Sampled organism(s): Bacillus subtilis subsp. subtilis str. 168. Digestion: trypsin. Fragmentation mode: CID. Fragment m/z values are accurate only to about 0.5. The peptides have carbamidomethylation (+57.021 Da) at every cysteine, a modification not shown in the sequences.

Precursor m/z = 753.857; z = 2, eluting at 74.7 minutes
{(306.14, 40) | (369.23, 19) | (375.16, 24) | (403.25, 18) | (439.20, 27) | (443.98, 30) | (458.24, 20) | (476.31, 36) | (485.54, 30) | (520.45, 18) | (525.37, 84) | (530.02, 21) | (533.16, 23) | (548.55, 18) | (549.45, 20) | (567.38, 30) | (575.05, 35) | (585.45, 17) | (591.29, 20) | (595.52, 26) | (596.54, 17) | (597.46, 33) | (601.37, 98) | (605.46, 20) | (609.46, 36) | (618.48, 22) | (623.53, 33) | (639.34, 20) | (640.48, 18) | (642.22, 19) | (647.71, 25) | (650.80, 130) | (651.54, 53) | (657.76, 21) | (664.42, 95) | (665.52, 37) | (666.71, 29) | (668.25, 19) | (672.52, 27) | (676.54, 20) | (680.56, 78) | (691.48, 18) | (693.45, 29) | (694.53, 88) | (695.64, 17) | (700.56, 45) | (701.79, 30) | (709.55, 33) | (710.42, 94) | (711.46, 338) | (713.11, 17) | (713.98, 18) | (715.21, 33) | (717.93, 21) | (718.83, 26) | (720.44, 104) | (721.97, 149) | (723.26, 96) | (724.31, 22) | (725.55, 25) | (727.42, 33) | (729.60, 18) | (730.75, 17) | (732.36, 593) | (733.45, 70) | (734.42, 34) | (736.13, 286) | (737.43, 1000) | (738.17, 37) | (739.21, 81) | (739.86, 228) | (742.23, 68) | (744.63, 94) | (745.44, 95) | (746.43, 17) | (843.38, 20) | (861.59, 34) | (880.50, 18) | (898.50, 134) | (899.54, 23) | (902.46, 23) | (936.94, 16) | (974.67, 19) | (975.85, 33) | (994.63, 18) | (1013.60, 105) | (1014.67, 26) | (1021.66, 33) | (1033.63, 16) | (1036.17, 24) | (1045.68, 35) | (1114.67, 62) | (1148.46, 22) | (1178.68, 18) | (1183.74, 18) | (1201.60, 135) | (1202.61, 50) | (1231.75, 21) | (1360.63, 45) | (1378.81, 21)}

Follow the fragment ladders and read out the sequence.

The precursor has m/z 753.857 and charge 2+, which gives a neutral mass of 1505.699 Da.

y ions read from the C-terminal end; the starting point is water plus a proton (19.018):
y? 439.20: +420.18 = a gap, left open
y? 567.38: +128.18 = K/Q
y? 664.42: +97.04 = P
y? 898.50: +234.08 = tentatively A + Y, or F + S, or H + P, or M(+15.99) + S, order unknown
y? 1013.60: +115.10 = D
y? 1114.67: +101.07 = T
y? 1201.60: +86.93 = S
Remainder from the last y ion to MH+: 305.11 = a gap, left open

b series | from N-terminus | start H+ (1.007):
b? 306.14: +305.13 = a gap, left open
b? 843.38: +537.24 = a gap, left open
b? 1231.75: +388.37 = a gap, left open
b? 1360.63: +128.88 = E
The gap from the last b ion to the whole peptide (MH+, less water) is 128.07, which corresponds to K/Q

From b 1231.75, y 439.20 and the neutral mass: 163.24 = Y

What the steps support is [305.13 Da]STD[234.08 Da]P(K/Q)YE(K/Q); they leave the rest open.

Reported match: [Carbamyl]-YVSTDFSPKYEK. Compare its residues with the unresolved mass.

[Carbamyl]-YV weighs 305.138, for the gap of 305.13.
FS weighs 234.100, for the gap of 234.08.
Peptide mass: 1505.704 Da (calculated).

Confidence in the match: high
Marked peaks: 439.20 is y3; 567.38 is y4; 664.42 is y5; 898.50 is y7; 1013.60 is y8; 1114.67 is y9; 1201.60 is y10; 601.37 is y10(2+); 650.80 is y11(2+); 306.14 is b2; 843.38 is b7; 1231.75 is b10; 1360.63 is b11; 375.16 is b3-H2O; 476.31 is b4-H2O; 665.52 is y5 13C; 899.54 is y7 13C; 1014.67 is y8 13C; 1202.61 is y10 13C